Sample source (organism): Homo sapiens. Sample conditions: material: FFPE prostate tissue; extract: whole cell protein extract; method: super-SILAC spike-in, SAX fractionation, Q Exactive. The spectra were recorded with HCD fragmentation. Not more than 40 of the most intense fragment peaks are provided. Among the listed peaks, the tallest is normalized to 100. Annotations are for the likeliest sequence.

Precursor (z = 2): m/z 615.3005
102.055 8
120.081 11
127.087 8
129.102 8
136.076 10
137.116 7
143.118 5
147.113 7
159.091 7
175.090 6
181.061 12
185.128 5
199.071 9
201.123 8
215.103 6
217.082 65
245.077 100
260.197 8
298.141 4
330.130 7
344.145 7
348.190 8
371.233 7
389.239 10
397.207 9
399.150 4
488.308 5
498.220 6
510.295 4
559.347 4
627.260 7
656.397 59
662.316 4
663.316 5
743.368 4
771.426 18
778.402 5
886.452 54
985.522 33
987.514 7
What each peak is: imm(E) = 102.06, y1-H2O = 129.10, y1 = 147.11, int. VD = 215.10, a2 = 217.08, b2 = 245.08, y2 = 260.20, int. VDD = 330.13, b3 = 344.15, y3-H2O = 371.23, y3 = 389.24, int. PAVE = 397.21, int. DDPA = 399.15, y4 = 488.31, int. PAVEL = 510.30, y5 = 559.35, y6 = 656.40, y7 = 771.43, y8 = 886.45, y9 = 985.52
Likeliest peptide: DEVDDPAVELK (confidence 0.99)
PTMs: none | Error: +3.4 ppm | Residues whose order the peaks leave open: D1-E2